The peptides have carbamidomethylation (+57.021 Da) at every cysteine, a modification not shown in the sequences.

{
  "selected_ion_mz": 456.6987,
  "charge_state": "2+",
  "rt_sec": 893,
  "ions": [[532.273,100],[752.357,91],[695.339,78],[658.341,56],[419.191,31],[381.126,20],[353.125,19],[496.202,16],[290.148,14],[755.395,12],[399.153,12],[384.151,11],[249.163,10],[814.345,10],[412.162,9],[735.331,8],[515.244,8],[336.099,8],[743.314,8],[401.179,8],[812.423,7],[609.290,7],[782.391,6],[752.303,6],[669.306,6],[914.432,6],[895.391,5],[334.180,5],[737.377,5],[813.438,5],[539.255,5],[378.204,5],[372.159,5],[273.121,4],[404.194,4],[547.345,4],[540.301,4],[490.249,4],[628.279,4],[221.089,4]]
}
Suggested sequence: CGYLEDR, 0.99
Modifications: only the fixed ones
Theoretical neutral mass: 911.3807 Da
Precursor mass error: +2.3 ppm
Cleavages seen: 5 of 6
Residues the ladder does not order: D6-R7
Interpreted peaks: [(273.121, "y(2)-NH3"), (290.148, "y(2)"), (334.180, "internal GYL"), (353.125, "a(3)"), (381.126, "b(3)"), (401.179, "y(3)-H2O"), (419.191, "y(3)"), (515.244, "y(4)-NH3"), (532.273, "y(4)"), (695.339, "y(5)"), (735.331, "y(6)-NH3"), (752.357, "y(6)")]

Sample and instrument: Taxon: Adineta vaga. Sample details: material: whole animal soluble protein extract. Enzyme: trypsin. Spectrometer: timsTOF Pro.